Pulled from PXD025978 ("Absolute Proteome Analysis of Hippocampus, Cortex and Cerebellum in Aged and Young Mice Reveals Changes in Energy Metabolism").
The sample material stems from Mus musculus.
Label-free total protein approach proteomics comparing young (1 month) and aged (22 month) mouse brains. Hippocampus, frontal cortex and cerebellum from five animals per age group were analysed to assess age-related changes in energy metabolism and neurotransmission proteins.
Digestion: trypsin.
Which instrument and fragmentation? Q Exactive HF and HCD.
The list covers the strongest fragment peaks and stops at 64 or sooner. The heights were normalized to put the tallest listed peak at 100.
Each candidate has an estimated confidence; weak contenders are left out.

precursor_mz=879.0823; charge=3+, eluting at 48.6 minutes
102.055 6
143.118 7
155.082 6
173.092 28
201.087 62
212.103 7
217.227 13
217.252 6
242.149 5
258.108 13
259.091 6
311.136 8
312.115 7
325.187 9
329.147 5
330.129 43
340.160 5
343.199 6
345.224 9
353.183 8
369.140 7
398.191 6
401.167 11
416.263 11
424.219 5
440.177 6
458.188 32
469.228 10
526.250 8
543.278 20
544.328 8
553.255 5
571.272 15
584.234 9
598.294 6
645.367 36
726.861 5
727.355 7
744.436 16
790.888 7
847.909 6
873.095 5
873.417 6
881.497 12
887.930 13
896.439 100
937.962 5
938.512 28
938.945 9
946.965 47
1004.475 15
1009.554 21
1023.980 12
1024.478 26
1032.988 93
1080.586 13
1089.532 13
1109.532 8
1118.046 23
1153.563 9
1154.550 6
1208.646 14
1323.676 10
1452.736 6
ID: AEEAGIGDTPNQEDQAAGHVTQARVA
P(correct): 99%
Alternatives: none in contention
Modifications: none
Theoretical neutral mass: 2634.2270 Da
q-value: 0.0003
Neutral mass: 2634.225 Da
Termini: one end was not made by the enzyme
Residues whose order the peaks leave open: A1-E2, R24-A26
Fragment ions: 102.06 is immonium E, 173.09 is a2, 201.09 is b2, 212.10 is int(PN), 242.15 is int(AGI), 258.11 is int(QE), 259.09 is int(EE), 312.12 is b3-H2O, 330.13 is b3, 340.16 is int(PNQ), 345.22 is y3, 401.17 is b4, 416.26 is y4, 440.18 is b5-H2O, 458.19 is b5, 543.28 is a6, 544.33 is y5, 553.26 is b6-H2O, 571.27 is b6, 584.23 is int(PNQED), 645.37 is y6, 726.86 is y14++, 744.44 is y7, 790.89 is y15++, 847.91 is y16++, 873.42 is prec-NH3+++, 881.50 is y8, 887.93 is y17-NH3++, 896.44 is y17++, 937.96 is y18-H2O++, 938.51 is y9, 946.97 is y18++, 1004.48 is y19++, 1009.55 is y10, 1023.98 is y20-H2O++, 1024.48 is y20-NH3++, 1032.99 is y20++, 1080.59 is y11, 1089.53 is y21++, 1109.53 is y22-NH3++, 1118.05 is y22++, 1153.56 is y23++, 1208.65 is y12, 1323.68 is y13, 1452.74 is y14